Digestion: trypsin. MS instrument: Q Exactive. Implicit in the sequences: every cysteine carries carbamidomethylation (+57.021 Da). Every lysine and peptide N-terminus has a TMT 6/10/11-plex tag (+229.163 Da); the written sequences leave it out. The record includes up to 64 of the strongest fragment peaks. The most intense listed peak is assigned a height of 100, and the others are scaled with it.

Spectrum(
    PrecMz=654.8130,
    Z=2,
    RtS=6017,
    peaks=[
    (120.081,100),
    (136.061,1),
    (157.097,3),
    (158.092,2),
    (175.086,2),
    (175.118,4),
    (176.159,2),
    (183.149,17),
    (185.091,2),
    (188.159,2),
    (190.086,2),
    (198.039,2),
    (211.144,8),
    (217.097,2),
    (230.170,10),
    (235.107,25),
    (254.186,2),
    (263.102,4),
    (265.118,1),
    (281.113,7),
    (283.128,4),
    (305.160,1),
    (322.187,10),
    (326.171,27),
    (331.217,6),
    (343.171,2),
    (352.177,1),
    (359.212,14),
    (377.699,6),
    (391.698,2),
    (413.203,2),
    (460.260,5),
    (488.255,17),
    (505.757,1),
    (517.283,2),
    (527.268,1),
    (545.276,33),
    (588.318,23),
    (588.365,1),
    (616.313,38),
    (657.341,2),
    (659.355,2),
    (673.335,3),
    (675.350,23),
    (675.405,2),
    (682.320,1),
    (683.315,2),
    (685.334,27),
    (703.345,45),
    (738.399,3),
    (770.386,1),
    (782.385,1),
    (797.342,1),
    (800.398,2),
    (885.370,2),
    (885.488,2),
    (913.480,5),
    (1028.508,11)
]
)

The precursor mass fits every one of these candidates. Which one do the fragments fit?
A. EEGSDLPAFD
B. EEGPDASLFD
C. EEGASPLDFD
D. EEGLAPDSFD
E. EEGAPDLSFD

C, sequence EEGASPLDFD.

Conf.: 0.99
Peaks accounted for:
120.081: F immonium
703.345: b5
616.313: b4
545.276: b3
685.334: b5-H2O
326.171: internal PLD
675.350: a5
588.318: a4
183.149: internal PL-CO
488.255: b2
359.212: b1
1028.508: b8
230.170: whole tag
211.144: internal PL
281.113: y2
331.217: a1
460.260: a2
913.480: b7
263.102: y2-H2O
157.097: internal SP-CO
413.203: internal SPLD
885.488: a7
517.283: a3
800.398: b6
185.091: internal SP
527.268: b3-H2O
782.385: b6-H2O